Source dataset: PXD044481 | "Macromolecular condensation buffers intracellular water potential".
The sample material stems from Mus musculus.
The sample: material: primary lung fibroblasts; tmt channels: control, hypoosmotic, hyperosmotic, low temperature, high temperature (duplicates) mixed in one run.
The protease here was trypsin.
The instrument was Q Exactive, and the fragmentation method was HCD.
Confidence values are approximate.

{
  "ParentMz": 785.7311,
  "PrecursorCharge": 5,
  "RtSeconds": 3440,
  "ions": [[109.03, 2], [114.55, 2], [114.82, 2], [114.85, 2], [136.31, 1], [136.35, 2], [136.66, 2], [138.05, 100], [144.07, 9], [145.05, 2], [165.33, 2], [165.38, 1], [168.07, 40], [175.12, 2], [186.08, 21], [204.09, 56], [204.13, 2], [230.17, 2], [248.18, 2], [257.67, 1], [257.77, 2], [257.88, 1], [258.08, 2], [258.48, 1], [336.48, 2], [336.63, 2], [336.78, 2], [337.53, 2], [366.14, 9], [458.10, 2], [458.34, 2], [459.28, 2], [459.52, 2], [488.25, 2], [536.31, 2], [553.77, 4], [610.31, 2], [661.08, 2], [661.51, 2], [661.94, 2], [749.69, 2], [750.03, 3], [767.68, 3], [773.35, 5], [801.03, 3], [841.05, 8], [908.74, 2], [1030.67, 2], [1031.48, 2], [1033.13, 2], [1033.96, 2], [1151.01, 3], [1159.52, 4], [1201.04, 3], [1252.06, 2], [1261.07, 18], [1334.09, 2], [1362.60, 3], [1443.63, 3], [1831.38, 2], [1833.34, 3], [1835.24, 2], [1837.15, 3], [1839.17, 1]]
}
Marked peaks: 138.05 HexNAc fragment oxonium, 144.07 HexNAc fragment oxonium, 168.07 HexNAc-2H2O oxonium, 175.12 y1, 186.08 HexNAc-H2O oxonium, 204.09 HexNAc oxonium, 230.17 whole tag, 366.14 HexHexNAc oxonium, 488.25 b6++, 553.77 b7++, 610.31 b8++, 773.35 Y0+++, 841.05 Y1+++, 908.74 Y2+++, 1159.52 Y0++, 1261.07 Y1++, 1334.09 Y1+Fuc++, 1362.60 Y2++, 1443.63 Y3++
Top candidate: [TMT6plex]-RHEEGHMLN[Glycan:HexNAc4Hex4Fuc1]C[Carbamidomethyl]TC[Carbamidomethyl]FGQGR
Match confidence: 90%
Modified residues: a TMT 6/10/11-plex tag on the N-terminus, an N-glycan of composition HexNAc4Hex4Fuc1 on N9, carbamidomethylation on C10 and carbamidomethylation on C12
Precursor mass error: -3.6 ppm
Share of listed intensity explained: 77%
Bond coverage: 4 of 16
Organism: Mus musculus
Observed mass: 3923.619 Da
Order not fixed by the main ion series: R1-H6, N9-G16